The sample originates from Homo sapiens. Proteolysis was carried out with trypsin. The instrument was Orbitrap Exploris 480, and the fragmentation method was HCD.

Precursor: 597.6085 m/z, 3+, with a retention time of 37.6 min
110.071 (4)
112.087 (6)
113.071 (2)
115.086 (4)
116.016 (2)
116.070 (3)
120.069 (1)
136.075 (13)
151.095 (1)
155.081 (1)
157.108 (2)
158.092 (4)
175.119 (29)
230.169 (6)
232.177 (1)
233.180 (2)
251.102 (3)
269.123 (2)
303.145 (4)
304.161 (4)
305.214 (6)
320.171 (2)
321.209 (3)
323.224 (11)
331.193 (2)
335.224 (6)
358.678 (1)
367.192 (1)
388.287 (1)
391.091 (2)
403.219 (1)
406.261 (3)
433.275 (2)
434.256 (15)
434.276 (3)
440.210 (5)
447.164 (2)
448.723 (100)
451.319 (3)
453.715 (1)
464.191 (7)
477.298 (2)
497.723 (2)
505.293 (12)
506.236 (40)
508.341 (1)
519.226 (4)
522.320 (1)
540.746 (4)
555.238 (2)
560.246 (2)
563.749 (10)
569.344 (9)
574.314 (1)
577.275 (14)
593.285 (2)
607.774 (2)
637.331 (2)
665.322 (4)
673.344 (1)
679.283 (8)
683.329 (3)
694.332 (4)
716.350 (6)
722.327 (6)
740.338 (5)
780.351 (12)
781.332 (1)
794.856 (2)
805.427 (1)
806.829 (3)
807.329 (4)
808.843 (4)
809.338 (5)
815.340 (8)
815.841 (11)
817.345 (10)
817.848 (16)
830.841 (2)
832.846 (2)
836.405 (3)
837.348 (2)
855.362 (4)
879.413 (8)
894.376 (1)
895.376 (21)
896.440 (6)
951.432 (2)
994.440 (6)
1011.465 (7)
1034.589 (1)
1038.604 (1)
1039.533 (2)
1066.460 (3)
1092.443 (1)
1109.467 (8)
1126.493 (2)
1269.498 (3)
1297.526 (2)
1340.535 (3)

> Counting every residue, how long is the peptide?
The peptide has 11 residues.

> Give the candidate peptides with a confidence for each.
(+304.21)-EAC(+57.02)DDYRLC(+57.02)ER
Estimated probability: 99%

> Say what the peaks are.
  112.087 imm. R-NH3
  136.075 imm. Y
  157.108 y1-H2O
  158.092 y1-NH3
  175.119 y1
  304.161 y2
  305.214 cleaved tag
  320.171 internal-YR
  358.678 y5-NH3 2+
  367.192 y5 2+
  391.091 internal-C(+57.02)DD
  406.261 a1
  434.256 b1
  440.210 y6-NH3 2+
  447.164 y3-NH3
  448.723 y6 2+
  464.191 y3
  477.298 a2
  497.723 y7-NH3 2+
  505.293 b2
  506.236 y7 2+
  555.238 y8-NH3 2+
  560.246 y4-NH3
  563.749 y8 2+
  577.275 y4
  593.285 internal-YRLC(+57.02)
  607.774 b7 2+
  637.331 a3
  665.322 b3
  679.283 y10 2+
  716.350 y5-NH3
  780.351 b4
  879.413 y6-NH3
  895.376 b5
  896.440 y6
  994.440 y7-NH3
  1011.465 y7
  1109.467 y8-NH3
  1126.493 y8
  1269.498 y9-NH3
  1340.535 y10-NH3

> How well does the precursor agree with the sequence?
The calculated m/z is 597.6089, so the error is -0.6 ppm.

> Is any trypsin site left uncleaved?
The count is 1, after R7.

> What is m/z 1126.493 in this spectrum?
m/z 1126.493 is due to y8, that is, the last 8 residues (DDYRLCER), charge 1+.

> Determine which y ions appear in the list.
y1, y2, y3, y4, y5, y6, y7, y8 and y10.